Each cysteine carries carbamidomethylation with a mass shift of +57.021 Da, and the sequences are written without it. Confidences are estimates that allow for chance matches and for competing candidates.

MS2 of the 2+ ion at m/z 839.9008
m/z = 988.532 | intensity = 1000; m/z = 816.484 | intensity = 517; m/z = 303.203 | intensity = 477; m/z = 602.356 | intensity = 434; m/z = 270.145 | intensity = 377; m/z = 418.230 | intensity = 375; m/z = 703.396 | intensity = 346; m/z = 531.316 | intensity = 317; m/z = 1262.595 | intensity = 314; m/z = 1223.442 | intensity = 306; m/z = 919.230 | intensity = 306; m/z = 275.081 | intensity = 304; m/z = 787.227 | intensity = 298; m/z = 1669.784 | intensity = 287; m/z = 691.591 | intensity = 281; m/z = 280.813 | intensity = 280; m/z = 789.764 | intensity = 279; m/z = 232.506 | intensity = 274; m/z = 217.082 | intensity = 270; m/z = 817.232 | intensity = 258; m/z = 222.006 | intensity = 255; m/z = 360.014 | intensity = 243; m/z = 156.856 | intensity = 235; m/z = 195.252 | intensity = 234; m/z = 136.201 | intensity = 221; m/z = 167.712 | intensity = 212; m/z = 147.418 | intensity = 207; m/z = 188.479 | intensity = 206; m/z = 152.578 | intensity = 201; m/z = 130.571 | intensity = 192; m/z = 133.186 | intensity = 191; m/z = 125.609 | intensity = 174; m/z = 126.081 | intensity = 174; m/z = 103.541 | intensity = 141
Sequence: VTSENCGDLTAIDGVK
Match probability: 0.99
PTMs: only the fixed ones; Theoretical neutral mass: 1677.7880 Da; Precursor mass error: -0.5 ppm; Observed mass: 1677.787 Da
Fragment assignments:
| m/z | ion |
|---|---|
| 988.532 | y10 |
| 816.484 | y8 |
| 303.203 | y3 |
| 602.356 | y6 |
| 270.145 | b3-H2O |
| 418.230 | y4 |
| 703.396 | y7 |
| 531.316 | y5 |
| 1262.595 | y12 |
| 275.081 | int NC |
| 217.082 | int SE |

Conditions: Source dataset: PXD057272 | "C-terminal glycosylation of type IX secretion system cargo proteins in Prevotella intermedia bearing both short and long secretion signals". Sample source (organism): Prevotella intermedia ATCC 25611 = DSM 20706. Digestion was done with trypsin. The data come from Orbitrap Fusion Lumos.